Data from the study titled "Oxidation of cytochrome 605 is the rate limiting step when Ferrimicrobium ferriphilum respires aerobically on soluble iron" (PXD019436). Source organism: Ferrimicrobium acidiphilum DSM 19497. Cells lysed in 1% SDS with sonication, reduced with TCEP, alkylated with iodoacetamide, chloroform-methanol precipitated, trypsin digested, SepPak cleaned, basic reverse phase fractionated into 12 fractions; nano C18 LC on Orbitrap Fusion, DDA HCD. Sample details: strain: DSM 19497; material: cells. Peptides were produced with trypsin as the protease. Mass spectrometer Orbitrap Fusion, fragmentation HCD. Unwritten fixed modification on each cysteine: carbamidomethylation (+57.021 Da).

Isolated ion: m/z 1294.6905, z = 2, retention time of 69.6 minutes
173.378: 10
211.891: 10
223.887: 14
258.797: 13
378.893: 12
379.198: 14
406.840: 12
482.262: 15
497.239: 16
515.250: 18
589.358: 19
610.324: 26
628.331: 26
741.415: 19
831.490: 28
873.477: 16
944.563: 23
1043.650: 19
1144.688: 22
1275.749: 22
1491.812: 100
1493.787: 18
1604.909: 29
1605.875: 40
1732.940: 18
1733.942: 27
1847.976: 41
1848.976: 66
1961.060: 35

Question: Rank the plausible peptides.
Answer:
* ADVQTLLDQISEMTVIELSELLK - 99%

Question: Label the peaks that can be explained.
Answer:
589.36	y5
831.49	y7
944.56	y8
1043.65	y9
1144.69	y10
1491.81	y13
1604.91	y14
1732.94	y15
1847.98	y16
1961.06	y17
515.25	b5
628.33	b6
741.42	b7
497.24	b5-H2O
610.32	b6-H2O
1733.94	y15 13C
1848.98	y16 13C

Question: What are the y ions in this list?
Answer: y5, y7, y8, y9, y10, y13, y14, y15, y16 and y17.

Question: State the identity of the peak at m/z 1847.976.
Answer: The signal at m/z 1847.976 is annotated y16: the last 16 residues (DQISEMTVIELSELLK), charge 1+.

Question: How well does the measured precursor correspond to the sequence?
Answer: A theoretical m/z of 1294.6906 puts the error at -0.1 ppm.

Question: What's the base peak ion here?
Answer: Assignment for m/z 1491.812: y13, i.e. the last 13 residues (SEMTVIELSELLK), charge 1+.